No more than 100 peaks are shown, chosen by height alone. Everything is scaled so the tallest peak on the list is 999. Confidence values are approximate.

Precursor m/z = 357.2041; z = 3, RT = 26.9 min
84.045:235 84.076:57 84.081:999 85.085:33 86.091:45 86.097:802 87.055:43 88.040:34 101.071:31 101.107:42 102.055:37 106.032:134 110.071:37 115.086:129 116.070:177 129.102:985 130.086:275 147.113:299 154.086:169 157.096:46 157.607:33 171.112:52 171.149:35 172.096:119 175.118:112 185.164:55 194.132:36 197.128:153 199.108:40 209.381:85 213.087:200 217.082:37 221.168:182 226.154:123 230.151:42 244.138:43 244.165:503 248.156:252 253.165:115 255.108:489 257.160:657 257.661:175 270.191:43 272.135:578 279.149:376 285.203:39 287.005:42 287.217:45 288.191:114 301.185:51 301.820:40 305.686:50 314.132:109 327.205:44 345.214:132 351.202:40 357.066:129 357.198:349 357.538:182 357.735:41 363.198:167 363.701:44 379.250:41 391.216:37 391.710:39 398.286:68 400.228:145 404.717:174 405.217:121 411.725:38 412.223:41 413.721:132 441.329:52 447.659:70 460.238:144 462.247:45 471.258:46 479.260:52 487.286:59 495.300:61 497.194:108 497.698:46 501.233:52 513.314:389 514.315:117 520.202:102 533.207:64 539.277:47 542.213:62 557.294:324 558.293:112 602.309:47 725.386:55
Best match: IRKDPDTPK 99%
Molecular formula: C46H80N14O15; Precursor mass error: -2.1 ppm; Bond coverage: 7 of 8; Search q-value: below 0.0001; From protein: Probable adenylyltransferase/sulfurtransferase MoeZ (RAM_05685, A0A9R0U6I5); Residues: 253-261; Protein's organism: Amycolatopsis mediterranei; Precursor neutral mass: 1068.590 Da; Order taken from the database: I1-R2
Matched peaks: 147.113 (y1), 244.165 (y2), 345.214 (y3), 460.238 (y4), 557.294 (y5), 279.149 (y5 2+), 270.191 (b2), 398.286 (b3), 513.314 (b4), 257.160 (b4 2+), 305.686 (b5 2+), 725.386 (b6), 363.198 (b6 2+), 413.721 (b7 2+), 462.247 (b8 2+), 129.102 (y1-H2O), 130.086 (y1-NH3), 226.154 (y2-H2O), 327.205 (y3-H2O), 539.277 (y5-H2O), 391.710 (y7-H2O 2+), 253.165 (b2-NH3), 495.300 (b4-H2O), 248.156 (b4-H2O 2+), 404.717 (b7-H2O 2+), 351.202 (parent-H2O 3+), 171.112 (int TP-CO), 199.108 (int TP), 213.087 (int DP), 217.082 (int DT), 285.203 (int RK), 314.132 (int PDT), 400.228 (int RKD), 84.081 (immonium K-NH3), 86.097 (immonium L/I), 88.040 (immonium D), 101.107 (immonium K), 85.085 (immonium K-NH3 iso1), 257.661 (b4 2+ iso1), 363.701 (b6 2+ iso1), 405.217 (b7-H2O 2+ iso1), 514.315 (b4 iso1), 558.293 (y5 iso1)

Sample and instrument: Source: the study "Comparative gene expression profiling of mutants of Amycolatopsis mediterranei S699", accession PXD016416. In terms of species, the sample is from Amycolatopsis mediterranei S699. Enzyme used for proteolysis: trypsin. MS/MS acquired on Q Exactive.